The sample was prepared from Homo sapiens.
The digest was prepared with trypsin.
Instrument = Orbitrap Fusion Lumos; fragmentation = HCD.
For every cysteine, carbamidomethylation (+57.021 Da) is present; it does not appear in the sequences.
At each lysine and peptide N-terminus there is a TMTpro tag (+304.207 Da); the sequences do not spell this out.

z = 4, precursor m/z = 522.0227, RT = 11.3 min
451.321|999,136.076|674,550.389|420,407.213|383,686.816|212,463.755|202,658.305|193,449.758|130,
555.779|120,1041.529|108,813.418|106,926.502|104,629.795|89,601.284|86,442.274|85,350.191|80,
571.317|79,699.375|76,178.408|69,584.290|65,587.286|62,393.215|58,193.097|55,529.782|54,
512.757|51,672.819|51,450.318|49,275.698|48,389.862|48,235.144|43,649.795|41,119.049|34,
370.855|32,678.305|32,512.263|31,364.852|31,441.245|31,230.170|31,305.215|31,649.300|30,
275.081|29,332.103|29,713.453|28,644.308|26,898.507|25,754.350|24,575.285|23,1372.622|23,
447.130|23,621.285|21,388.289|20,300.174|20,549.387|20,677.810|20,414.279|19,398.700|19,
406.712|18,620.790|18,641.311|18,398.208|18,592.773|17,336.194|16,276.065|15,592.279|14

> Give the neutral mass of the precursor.
Neutral mass = 4 × (m/z − 1.00728) = 2084.062 Da.

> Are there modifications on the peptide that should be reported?
No, none to report.

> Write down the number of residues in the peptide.
Its length is 13 residues.

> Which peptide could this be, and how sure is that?
HEQNIDCGGGYVK
Confidence: 99%
Next best: none

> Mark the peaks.
136.076 → immonium Y
275.081 → int. CGG
275.698 → y2^2+
276.065 → int. DC
305.215 → whole tag
332.103 → int. CGGG
350.191 → b3^2+
398.208 → b4-H2O^2+
398.700 → b4-NH3^2+
407.213 → b4^2+
414.279 → a1
442.274 → b1
451.321 → y1
463.755 → b5^2+
512.263 → b6-H2O^2+
512.757 → b6-NH3^2+
550.389 → y2
571.317 → b2
592.279 → b7-H2O^2+
592.773 → b7-NH3^2+
601.284 → b7^2+
620.790 → b8-H2O^2+
621.285 → b8-NH3^2+
629.795 → b8^2+
649.300 → b9-H2O^2+
649.795 → b9-NH3^2+
658.305 → b9^2+
677.810 → b10-H2O^2+
678.305 → b10-NH3^2+
686.816 → b10^2+
699.375 → b3
713.453 → y3
813.418 → b4
898.507 → a5
926.502 → b5
1041.529 → b6
1372.622 → b10

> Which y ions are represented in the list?
y1, y2 and y3.

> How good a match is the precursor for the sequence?
The m/z calculates to 522.0224, so the error is +0.5 ppm.

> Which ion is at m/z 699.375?
m/z 699.375 = b3; the first 3 residues (HEQ), charge 1+.

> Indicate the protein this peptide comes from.
Calreticulin (CALR, P27797), residues 99 to 111.